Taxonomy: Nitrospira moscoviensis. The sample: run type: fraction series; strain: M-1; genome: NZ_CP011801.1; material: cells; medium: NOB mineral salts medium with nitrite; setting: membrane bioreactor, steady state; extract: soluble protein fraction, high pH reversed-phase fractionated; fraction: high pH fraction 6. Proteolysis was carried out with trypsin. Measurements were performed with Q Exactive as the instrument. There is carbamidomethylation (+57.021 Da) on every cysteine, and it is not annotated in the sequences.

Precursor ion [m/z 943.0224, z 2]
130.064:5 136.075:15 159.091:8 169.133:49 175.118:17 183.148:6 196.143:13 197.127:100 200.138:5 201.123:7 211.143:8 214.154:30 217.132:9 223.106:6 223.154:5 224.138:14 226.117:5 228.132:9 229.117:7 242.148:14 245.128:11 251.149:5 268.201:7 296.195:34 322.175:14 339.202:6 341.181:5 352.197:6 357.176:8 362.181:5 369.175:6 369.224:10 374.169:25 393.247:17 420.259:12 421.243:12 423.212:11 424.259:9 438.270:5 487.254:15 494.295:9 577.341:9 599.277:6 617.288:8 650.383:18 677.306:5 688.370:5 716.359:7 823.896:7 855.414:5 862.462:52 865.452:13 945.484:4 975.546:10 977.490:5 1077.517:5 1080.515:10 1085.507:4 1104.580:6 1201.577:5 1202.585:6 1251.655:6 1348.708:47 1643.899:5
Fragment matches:
| m/z | ion |
|---|---|
| 393.25 | y3 |
| 494.30 | y4 |
| 650.38 | y6 |
| 862.46 | y8 |
| 975.55 | y9 |
| 1104.58 | y10 |
| 1251.66 | y11 |
| 1348.71 | y12 |
| 1643.90 | y15 |
| 242.15 | b2 |
| 339.20 | b3 |
| 438.27 | b4 |
| 224.14 | b2-H2O |
| 322.18 | b3-NH3 |
| 420.26 | b4-H2O |
| 421.24 | b4-NH3 |
| 214.15 | a2 |
| 296.20 | internal PVV |
| 369.18 | internal PDGV |
| 374.17 | internal PFE |
| 487.25 | internal PFEI |
| 617.29 | internal PDGVTF |
Possible peptides:
  QLPVVPFEIPDGVTFVK 99%
Mods: none
Formula: C91H141N19O24
Calculated monoisotopic mass: 1884.0397 Da
Intensity explained: 45%
Bond coverage: 11 of 16
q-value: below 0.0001
Source protein: Penicillin-binding protein 1A (mrcA, A0A0K2GID9)
Protein positions: 724-740
Residues the ladder does not order: Q1-L2, P10-D11, G12-V13, F15-K17